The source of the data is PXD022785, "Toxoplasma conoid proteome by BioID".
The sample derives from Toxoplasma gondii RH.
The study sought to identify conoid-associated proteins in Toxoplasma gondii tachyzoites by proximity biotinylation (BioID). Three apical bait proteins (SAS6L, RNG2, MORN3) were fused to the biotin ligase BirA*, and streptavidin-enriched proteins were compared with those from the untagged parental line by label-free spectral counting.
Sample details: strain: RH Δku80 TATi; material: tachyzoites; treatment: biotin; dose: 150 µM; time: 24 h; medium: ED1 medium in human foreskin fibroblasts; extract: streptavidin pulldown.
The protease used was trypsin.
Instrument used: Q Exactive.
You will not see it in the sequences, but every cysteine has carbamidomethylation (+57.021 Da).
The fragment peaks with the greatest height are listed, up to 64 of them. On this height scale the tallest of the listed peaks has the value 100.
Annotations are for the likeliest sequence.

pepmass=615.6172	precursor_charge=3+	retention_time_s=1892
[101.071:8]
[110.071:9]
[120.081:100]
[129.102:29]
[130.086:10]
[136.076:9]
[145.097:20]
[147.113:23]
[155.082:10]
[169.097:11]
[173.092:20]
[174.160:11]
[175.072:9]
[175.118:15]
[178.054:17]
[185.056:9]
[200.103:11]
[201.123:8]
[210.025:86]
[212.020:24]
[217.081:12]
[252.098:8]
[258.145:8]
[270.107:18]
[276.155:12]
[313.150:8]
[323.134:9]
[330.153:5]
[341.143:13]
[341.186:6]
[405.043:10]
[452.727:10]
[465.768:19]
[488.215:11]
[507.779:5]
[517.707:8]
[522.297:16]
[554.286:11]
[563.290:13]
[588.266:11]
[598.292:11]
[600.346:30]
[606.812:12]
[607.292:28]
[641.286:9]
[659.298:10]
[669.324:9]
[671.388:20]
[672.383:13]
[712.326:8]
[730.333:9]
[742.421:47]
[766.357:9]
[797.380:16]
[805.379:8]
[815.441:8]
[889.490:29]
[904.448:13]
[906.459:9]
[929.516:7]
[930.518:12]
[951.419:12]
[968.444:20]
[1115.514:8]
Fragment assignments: {"y1 +K": 147.113, "y2 +E": 276.155, "y4 +FV": 522.297, "y5 +M[Oxidation]": 669.324, "y7 +GA": 797.380, "y9 +GN": 968.444, "y10 +F": 1115.514, "b2 +AT": 173.092, "b6": 588.266, "b7 +A": 659.298, "b8 +A": 730.333, "y1-H2O": 129.102, "y1-NH3": 130.086, "y2-H2O": 258.145, "y9-CH4SO": 904.448, "y9-NH3": 951.419, "b2-H2O": 155.082, "b7-H2O": 641.286, "b8-H2O": 712.326, "a2": 145.097, "immonium Q": 101.071, "immonium F": 120.081}
Candidates:
  ATSEAQAAFGNGAM[Oxidation]FVEK (prob. 90%)
PTMs: oxidation on M14
Chemical formula: C79H121N21O28S
Theoretical neutral mass: 1843.8411 Da
Intensity explained: 38%
Bond coverage: 10 of 17
Protein match: pyruvate carboxylase (BN1205_032410, V4YQK1)
Neutral mass: 1843.830 Da
Order not fixed by the main ion series: A1-T2, S3-Q6, G10-N11, G12-A13, F15-V16